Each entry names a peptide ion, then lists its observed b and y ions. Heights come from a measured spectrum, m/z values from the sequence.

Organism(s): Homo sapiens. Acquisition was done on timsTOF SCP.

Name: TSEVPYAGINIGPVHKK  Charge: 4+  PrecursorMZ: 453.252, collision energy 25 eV
{318.13, 61.0} b3
{417.20, 33.1} b4
{446.77, 98.8} y8++
{514.25, 100.0} b5
{531.82, 50.0} y10++
{567.34, 68.0} y11++
{608.39, 25.6} y5
{665.41, 43.0} y6
{677.31, 27.9} b6
{778.49, 50.6} y7
{805.37, 33.1} b8
{892.54, 35.5} y8

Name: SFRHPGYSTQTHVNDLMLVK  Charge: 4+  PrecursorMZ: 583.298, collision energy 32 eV
{246.18, 36.3} y2
{313.16, 69.3} b5++
{341.67, 11.2} b6++
{359.27, 65.9} y3
{391.21, 100.0} b3
{490.31, 22.9} y4
{528.27, 83.8} b4
{534.80, 55.9} y9++
{581.28, 35.7} b10++
{585.32, 43.6} y10++
{603.39, 49.7} y5
{625.32, 21.2} b5
{631.80, 99.5} b11++
{682.34, 27.4} b6
{700.33, 13.4} b12++
{718.42, 67.6} y6
{743.39, 62.5} y13++
{749.86, 86.0} b13++
{824.92, 47.5} y14++
{832.46, 16.8} y7
{864.40, 49.7} b15++
{901.96, 54.7} y16++
{920.94, 62.5} b16++
{931.53, 31.3} y8
{986.46, 52.0} b17++
{1033.48, 31.8} b9

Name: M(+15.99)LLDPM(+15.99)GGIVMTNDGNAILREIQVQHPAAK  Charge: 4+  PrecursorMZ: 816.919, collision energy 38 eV
{261.13, 100.0} b2
{489.24, 37.7} b4
{523.30, 71.0} y5
{733.33, 55.3} b6
{750.43, 83.4} y7
{878.48, 64.0} y8
{960.45, 71.0} b9
{1038.05, 95.6} y19++
{1103.57, 35.1} y20++

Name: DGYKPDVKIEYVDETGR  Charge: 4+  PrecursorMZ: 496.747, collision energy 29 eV
{333.19, 44.0} y3
{452.23, 86.4} b8++
{462.23, 58.4} y4
{573.30, 76.8} b10++
{577.26, 37.6} y5
{654.83, 100.0} b11++
{676.29, 57.6} b6
{676.33, 82.4} y6
{775.36, 87.2} b7
{1016.54, 41.6} b9

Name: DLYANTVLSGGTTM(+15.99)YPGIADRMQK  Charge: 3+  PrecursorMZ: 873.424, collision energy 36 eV
{229.12, 42.8} b2
{374.69, 50.5} y6++
{392.18, 74.7} b3
{463.22, 60.4} b4
{508.27, 41.2} y9++
{577.26, 43.4} b5
{678.31, 72.5} b6
{713.84, 63.2} y12++
{748.38, 59.9} y6
{777.38, 44.5} b7
{792.88, 100.0} y14++
{821.39, 37.9} y15++
{864.91, 61.0} y16++
{890.46, 29.7} b8
{921.45, 61.5} y17++
{970.98, 48.3} y18++
{977.49, 33.0} b9
{1021.51, 56.6} y19++
{1034.52, 30.2} b10
{1078.53, 40.6} y20++
{1114.05, 59.3} y21++
{1195.58, 51.7} y22++

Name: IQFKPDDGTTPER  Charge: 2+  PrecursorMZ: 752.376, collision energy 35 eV
{242.15, 89.3} b2
{389.22, 66.9} b3
{517.31, 60.7} b4
{775.36, 70.6} y7
{844.42, 36.6} b7
{987.44, 100.0} y9
{1329.63, 50.0} b12

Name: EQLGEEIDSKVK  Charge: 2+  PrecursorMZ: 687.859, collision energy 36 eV
{258.11, 81.3} b2
{371.19, 89.8} b3
{428.21, 49.1} b4
{461.31, 100.0} y4
{576.34, 68.7} y5
{686.30, 95.8} b6
{689.42, 72.9} y6
{818.46, 67.8} y7
{947.50, 50.0} y8
{1004.53, 83.1} y9
{1117.61, 72.9} y10

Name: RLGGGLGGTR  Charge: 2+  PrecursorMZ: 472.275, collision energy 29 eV
{327.21, 77.9} b3
{333.19, 16.3} y3
{384.24, 14.5} b4
{390.21, 24.4} y4
{441.26, 55.2} b5
{503.29, 31.4} y5
{554.34, 38.4} b6
{560.32, 43.0} y6
{611.36, 45.9} b7
{617.34, 80.8} y7
{668.38, 39.0} b8
{674.36, 100.0} y8
{769.43, 34.9} b9
{787.44, 79.1} y9

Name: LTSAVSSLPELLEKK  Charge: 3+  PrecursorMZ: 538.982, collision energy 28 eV
{373.21, 68.6} b4
{428.76, 69.2} y7++
{517.33, 39.0} y4
{621.87, 100.0} y11++
{657.39, 54.7} y12++
{751.43, 78.6} y14++
{1056.63, 25.8} y9
{1143.66, 27.7} y10

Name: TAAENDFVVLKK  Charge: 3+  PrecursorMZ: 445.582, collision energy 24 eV
{373.17, 57.4} b4
{388.29, 60.4} y3
{424.77, 51.2} y7++
{481.79, 100.0} y8++
{487.21, 70.6} b5
{487.36, 62.0} y4
{546.31, 84.5} y9++
{581.83, 71.3} y10++
{586.43, 59.7} y5
{602.24, 52.0} b6
{617.35, 80.6} y11++
{733.50, 89.2} y6
{749.31, 79.1} b7
{848.38, 91.5} b8
{848.52, 51.2} y7
{962.57, 60.4} y8
{1091.61, 16.3} y9

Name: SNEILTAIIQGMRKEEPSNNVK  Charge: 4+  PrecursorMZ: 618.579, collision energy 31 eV
{331.12, 69.7} b3
{360.22, 99.0} y3
{444.21, 81.8} b4
{557.29, 70.7} b5
{658.34, 66.7} b6
{658.35, 37.4} y6
{666.34, 62.6} y11++
{694.85, 85.8} y12++
{758.88, 64.6} y13++
{815.42, 100.0} y14++
{871.96, 64.6} y15++
{907.48, 62.6} b16++
{907.48, 28.3} y16++
{1014.55, 64.6} y18++